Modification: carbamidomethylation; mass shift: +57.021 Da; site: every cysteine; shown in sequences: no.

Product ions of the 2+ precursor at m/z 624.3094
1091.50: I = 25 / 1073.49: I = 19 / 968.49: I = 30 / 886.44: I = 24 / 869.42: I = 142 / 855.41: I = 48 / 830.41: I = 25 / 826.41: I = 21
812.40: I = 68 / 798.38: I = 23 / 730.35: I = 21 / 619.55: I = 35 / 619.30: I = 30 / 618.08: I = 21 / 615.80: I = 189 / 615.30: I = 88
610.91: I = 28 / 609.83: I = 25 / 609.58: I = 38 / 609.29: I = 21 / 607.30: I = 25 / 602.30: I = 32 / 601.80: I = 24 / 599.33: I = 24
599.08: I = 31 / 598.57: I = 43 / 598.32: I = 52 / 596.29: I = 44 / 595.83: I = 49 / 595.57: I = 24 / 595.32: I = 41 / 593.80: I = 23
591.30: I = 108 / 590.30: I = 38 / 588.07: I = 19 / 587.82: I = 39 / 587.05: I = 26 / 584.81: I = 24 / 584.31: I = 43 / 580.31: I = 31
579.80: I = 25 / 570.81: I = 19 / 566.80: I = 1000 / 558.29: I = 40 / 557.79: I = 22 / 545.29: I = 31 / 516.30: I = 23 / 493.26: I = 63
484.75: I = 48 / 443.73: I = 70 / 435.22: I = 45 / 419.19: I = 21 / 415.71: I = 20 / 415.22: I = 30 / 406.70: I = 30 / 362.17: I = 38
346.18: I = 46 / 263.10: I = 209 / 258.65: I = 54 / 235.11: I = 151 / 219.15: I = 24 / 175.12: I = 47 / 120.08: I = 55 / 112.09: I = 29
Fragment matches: 175.12 (y1+); 346.18 (y4+); 516.30 (y5+); 415.22 (y8++); 886.44 (y9+); 443.73 (y9++); 493.26 (y10++); 566.80 (y11++); 263.10 (b2+); 362.17 (b3+); 419.19 (b4+); 1073.49 (b11+); 812.40 (y8-NH3+); 406.70 (y8-NH3++); 869.42 (y9-NH3+); 435.22 (y9-NH3++); 968.49 (y10-NH3+); 484.75 (y10-NH3++); 557.79 (y11-H2O++); 558.29 (y11-NH3++); 235.11 (a2+); 615.30 (precursor-H2O++); 615.80 (precursor-NH3++); 112.09 (R-NH3 immonium); 120.08 (F immonium)
Candidates: {"DFVGPSER(me)GGGR": "almost certain"}
Elemental formula: C52H82N18O18
Calculated mass: 1246.6054 Da
Mass error: -1.0 ppm
Backbone bonds with an ion: 7 of 11
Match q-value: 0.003
Protein match: Thyroid hormone receptor-associated protein 3 (THRAP3, Q9Y2W1)
Position in protein: 818-829
Organism: Homo sapiens

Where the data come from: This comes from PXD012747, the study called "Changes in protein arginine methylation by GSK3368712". The sample was prepared from Homo sapiens. Urea lysis, reduction, alkylation, trypsin digestion, C18 desalting; immunoaffinity enrichment (MethylScan) with mono-methyl, asymmetric and symmetric dimethyl arginine motif antibodies; STAGE tip cleanup, secondary trypsin digest; label-free LC-MS/MS on Orbitrap Fusion Lumos. Proteins were subjected to digestion with trypsin. Fragmentation = HCD.